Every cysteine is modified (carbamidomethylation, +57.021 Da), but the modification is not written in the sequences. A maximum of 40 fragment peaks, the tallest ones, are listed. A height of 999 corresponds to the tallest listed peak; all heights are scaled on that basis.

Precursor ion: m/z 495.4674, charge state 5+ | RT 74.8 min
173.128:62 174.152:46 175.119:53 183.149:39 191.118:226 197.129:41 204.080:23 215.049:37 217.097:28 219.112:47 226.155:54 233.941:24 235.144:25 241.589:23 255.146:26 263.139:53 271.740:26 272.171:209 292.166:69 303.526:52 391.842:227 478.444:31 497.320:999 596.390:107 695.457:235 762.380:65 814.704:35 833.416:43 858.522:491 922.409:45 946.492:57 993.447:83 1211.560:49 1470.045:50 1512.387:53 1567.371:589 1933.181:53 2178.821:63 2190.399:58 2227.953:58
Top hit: FACFERTVEALYKYVVPKPR - 90%
Modifications: only the fixed ones; Intensity explained: 59%; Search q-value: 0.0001; From protein: Phosphate carrier protein, mitochondrial (G4V6T6); Residues: 185-204; Taxon: Schistosoma mansoni
Fragment ions:
497.32  y4+
858.52  y7+
695.46  y6+
191.12  a2+
272.17  y2+
596.39  y5+
292.17  internal YK
226.16  internal PK
175.12  y1+
263.14  internal YV
1211.56  b10+
219.11  b2+
197.13  internal VP
255.15  y2-NH3+
235.14  internal YV-CO

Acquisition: The biological material was derived from Schistosoma mansoni. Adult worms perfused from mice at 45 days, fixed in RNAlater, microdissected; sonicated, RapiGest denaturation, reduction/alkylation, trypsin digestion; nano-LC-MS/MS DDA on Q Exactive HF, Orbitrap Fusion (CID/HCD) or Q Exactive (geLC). Recorded for this sample: material: esophageal fragment; time: adult, 45 days after mouse infection. The sample was digested using trypsin.